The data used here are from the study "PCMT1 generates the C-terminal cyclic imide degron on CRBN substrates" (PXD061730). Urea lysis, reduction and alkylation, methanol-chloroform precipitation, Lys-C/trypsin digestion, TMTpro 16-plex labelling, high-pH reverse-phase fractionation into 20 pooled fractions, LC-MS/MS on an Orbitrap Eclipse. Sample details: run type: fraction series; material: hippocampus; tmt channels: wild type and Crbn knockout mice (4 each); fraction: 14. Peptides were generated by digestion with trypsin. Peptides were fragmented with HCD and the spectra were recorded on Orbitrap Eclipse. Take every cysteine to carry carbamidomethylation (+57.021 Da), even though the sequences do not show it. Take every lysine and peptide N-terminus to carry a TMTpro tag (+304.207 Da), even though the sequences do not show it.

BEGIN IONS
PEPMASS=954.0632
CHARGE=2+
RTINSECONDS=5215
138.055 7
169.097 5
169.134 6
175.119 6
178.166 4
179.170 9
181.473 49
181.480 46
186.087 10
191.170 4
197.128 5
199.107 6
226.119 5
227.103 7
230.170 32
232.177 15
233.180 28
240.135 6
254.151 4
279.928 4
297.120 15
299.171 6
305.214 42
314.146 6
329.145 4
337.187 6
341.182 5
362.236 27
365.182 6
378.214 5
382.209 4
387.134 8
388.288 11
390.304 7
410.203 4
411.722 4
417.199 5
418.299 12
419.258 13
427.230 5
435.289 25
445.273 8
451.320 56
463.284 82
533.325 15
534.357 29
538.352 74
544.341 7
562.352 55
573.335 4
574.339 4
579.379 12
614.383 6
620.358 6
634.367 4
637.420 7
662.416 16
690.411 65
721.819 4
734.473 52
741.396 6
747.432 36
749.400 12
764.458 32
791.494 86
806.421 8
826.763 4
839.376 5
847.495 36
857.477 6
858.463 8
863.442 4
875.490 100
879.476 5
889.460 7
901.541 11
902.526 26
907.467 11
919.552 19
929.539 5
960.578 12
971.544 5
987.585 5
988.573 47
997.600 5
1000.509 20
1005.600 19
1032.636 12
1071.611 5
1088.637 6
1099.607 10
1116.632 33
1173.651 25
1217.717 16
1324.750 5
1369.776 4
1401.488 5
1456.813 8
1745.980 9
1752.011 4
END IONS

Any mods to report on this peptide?
No, none to report.

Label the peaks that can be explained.
y1+ +K: 451.320
y2+ +S: 538.352
y3+ +V: 637.420
y4+ +P: 734.473
y5+ +G: 791.494
y6+ +Q: 919.552
y7+ +L: 1032.636
y9+ +GQ: 1217.717
b1+ +G: 362.236
b2+ +T: 463.284
b3+ +V: 562.352
b4+ +Q: 690.411
b5+ +G: 747.432
b6+ +Q: 875.490
b7+ +L: 988.573
b8+ +Q: 1116.632
b9+ +G: 1173.651
b11+ +PV: 1369.776
b12+ +S: 1456.813
y6-H2O+: 901.541
y6-NH3+: 902.526
b2-H2O+: 445.273
b3-H2O+: 544.341
b6-H2O+: 857.477
b6-NH3+: 858.463
b7-NH3+: 971.544
b8-NH3+: 1099.607
a2+: 435.289
a3+: 534.357
a4+: 662.416
a6+: 847.495
a7+: 960.578
a8+: 1088.637
int. PV-CO: 169.134
int. QG: 186.087
int. PV: 197.128
int. GPV: 254.151
int. GQL: 299.171
int. QGQ: 314.146
int. GPVS: 341.182
int. QGPV: 382.209
int. QGQL: 427.230
whole tag: 305.214

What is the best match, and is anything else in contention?
GTVQGQLQGPVSK
Match confidence: almost certain, 99%

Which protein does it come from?
Acylphosphatase-1 (Acyp1, P56376, Mus musculus), residues 46 to 58.